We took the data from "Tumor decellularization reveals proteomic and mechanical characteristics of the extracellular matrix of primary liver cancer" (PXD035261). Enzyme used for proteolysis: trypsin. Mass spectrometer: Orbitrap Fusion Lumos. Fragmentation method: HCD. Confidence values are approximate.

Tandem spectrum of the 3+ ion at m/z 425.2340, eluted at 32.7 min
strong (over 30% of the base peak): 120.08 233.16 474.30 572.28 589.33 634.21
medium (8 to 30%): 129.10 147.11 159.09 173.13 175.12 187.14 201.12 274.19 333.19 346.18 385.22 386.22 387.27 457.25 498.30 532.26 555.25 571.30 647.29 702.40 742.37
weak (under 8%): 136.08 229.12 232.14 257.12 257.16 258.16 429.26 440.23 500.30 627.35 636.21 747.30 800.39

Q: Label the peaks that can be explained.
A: y1 +R (175.12) | y2 +V (274.19) | y3 +L (387.27) | y4 +S (474.30) | y5 +D (589.33) | b2 +RT (258.16) | b3 +Q (386.22) | b4 +A (457.25) | b5 +D (572.28) | b7 +LD (800.39) | y2-NH3 (257.16) | b4-NH3 (440.23) | b5-NH3 (555.25) | a4 (429.26) | int SL-CO (173.13) | int SL (201.12) | int DL (229.12)

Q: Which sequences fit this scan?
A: RTQADLDSLVR
Assignment confidence: confident

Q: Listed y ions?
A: y1, y2, y3, y4 and y5.

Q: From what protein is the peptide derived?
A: L-xylulose reductase (DCXR, Q7Z4W1), residues 39 to 49.

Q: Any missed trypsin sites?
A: Yes; the enzyme missed 1, after R1.

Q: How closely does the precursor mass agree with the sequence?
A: m/z calculated: 425.2335. Resulting error: +1.2 ppm.